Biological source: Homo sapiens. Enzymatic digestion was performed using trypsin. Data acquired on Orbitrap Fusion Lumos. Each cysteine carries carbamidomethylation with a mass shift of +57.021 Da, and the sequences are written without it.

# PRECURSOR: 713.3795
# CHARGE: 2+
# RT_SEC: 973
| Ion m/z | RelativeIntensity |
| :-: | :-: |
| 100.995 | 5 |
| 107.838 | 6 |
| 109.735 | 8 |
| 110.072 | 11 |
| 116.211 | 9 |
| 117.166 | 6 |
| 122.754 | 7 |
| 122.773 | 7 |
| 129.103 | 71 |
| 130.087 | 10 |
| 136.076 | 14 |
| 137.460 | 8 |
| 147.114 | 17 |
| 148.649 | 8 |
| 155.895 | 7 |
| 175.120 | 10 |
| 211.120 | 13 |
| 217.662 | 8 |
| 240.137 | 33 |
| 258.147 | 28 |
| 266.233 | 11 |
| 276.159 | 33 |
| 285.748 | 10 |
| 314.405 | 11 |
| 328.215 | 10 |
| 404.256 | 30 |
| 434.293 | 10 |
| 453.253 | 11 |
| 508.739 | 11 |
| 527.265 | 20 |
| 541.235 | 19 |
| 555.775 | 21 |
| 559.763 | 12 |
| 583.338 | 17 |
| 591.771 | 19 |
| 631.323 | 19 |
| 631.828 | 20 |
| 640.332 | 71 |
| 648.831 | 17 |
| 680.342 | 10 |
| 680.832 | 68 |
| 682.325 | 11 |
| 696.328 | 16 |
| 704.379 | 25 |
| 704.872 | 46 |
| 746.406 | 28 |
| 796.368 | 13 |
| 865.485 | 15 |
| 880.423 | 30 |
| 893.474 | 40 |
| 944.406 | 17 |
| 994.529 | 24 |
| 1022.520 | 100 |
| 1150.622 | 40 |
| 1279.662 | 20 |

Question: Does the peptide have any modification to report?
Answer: Yes. On the peptide: deamidation on Q8.

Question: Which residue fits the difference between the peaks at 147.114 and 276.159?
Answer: The step is 129.045; glutamate (E) has residue mass 129.043 and matches it.

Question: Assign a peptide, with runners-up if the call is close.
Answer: {"ARLNQYFQ[+0.9840]KEK": "99%"}

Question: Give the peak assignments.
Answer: 147.114 y1, 276.159 y2, 404.256 y3, 583.338 b5, 746.406 b6, 893.474 b7, 1022.520 b8, 1150.622 b9, 1279.662 b10, 640.332 b10++, 129.103 y1-H2O, 130.087 y1-NH3, 258.147 y2-H2O, 211.120 b2-NH3, 631.323 b10-H2O++, 631.828 b10-NH3++, 865.485 a7, 994.529 a8, 704.379 precursor-H2O++, 704.872 precursor-NH3++, 136.076 immonium Y

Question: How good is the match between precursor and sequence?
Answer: m/z calculated: 713.3779. Resulting error: +2.3 ppm.